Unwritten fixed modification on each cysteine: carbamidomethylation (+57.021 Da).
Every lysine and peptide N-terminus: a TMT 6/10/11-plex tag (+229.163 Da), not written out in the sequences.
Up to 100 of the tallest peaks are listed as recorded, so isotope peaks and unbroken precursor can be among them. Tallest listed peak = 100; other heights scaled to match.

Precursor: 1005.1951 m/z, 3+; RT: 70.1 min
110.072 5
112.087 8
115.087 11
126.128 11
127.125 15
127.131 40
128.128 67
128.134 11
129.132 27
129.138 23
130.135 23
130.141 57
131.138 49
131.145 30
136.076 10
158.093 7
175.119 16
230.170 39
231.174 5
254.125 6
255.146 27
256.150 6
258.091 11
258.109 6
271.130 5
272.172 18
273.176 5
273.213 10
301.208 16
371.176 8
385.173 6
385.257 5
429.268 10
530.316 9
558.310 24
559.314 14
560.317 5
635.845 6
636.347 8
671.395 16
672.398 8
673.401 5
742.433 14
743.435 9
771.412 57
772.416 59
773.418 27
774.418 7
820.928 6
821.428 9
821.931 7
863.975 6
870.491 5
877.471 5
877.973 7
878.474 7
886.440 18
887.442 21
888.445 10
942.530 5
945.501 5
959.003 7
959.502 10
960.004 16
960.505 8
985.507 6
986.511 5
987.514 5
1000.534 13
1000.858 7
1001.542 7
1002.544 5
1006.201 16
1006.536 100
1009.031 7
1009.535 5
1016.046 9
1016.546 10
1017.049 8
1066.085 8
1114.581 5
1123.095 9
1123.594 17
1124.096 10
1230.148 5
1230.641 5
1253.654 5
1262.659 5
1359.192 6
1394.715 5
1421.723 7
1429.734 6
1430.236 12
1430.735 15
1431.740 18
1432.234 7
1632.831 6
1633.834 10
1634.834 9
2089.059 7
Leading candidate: AQEIAQENRLPCIYLVDSGGANLPR [99%]
PTMs: only the fixed ones
Mass error: -0.6 ppm
Bonds covered: 12 of 24
From protein: Probable methylcrotonoyl-CoA carboxylase beta chain, mitochondrial (Mccc2, Q9V9A7)
Precursor neutral mass: 3012.563 Da
Order not fixed by the main ion series: E7-L15, S18-N22
Fragment annotation:
- y1, 175.119
- y2, 272.172
- y3, 385.257
- y8, 771.412
- y9, 886.440
- y10, 985.507
- b1, 301.208
- b2, 429.268
- b3, 558.310
- b4, 671.395
- b5, 742.433
- b6, 870.491
- y1-NH3, 158.093
- y2-NH3, 255.146
- a1, 273.213
- a3, 530.316
- int(LPC), 371.176
- immonium R-NH3, 112.087
- immonium Y, 136.076
- tag ion, 230.170
- reporter, 126.128
- reporter, 127.125
- reporter, 127.131
- reporter, 128.128
- reporter, 128.134
- reporter, 129.132
- reporter, 129.138
- reporter, 130.135
- reporter, 130.141
- reporter, 131.138
- reporter, 131.145
- tag ion 13C, 231.174
- y2-NH3 13C, 256.150
- y2 13C, 273.176
- b3 13C, 559.314
- b3 13C2, 560.317
- b4 13C, 672.398
- b4 13C2, 673.401
- b5 13C, 743.435
- y10 13C, 986.511
- y10 13C2, 987.514

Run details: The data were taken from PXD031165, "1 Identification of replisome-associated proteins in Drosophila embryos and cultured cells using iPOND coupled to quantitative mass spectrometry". Sample source (organism): Drosophila melanogaster. EdU pulse (about 10 min) or thymidine chase (30 min), formaldehyde fixation, click biotinylation, streptavidin capture; trypsin digestion, TMT10plex labelling, MudPIT LC-MS/MS on Exploris 480 (embryos) or Q Exactive HF (S2 cells), Proteome Discoverer search results. The sample: extract: iPOND streptavidin pull-down of EdU-labelled nascent chromatin; multiplexed conditions: EdU pulse and thymidine chase replicates. Digestion protease: trypsin. Fragmentation technique: HCD.